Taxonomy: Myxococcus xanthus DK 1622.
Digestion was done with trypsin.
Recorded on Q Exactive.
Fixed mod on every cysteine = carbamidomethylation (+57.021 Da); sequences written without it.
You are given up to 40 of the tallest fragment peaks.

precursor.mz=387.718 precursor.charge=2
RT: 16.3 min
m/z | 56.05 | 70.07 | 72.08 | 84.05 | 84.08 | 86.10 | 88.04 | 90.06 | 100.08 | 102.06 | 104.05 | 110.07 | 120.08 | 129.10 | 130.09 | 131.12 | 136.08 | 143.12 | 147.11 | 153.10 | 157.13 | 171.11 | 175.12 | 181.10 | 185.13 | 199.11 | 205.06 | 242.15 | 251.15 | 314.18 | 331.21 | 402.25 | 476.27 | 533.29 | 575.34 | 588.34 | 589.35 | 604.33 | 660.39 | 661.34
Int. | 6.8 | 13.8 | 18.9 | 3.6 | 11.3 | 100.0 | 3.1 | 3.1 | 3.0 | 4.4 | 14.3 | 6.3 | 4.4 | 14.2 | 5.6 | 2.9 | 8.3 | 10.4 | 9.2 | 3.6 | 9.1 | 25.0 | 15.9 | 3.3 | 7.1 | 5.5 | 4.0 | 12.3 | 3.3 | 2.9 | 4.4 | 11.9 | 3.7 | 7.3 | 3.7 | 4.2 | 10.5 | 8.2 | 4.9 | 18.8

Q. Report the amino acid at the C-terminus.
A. R, arginine.

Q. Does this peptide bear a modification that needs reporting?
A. No, there is none to report.

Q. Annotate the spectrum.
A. 175.12 y1, 331.21 y3, 402.25 y4, 533.29 y5, 604.33 y6, 661.34 y7, 171.11 b2, 242.15 b3, 314.18 y3-NH3, 153.10 b2-H2O, 143.12 a2, 72.08 immonium V, 86.10 immonium L/I, 104.05 immonium M

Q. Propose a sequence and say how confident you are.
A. LGAMAGVR
Assignment confidence: confident

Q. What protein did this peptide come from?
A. Vegetative protein (MXAN_7355, Q1CVW0), residues 53 to 60.

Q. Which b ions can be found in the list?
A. b2 and b3.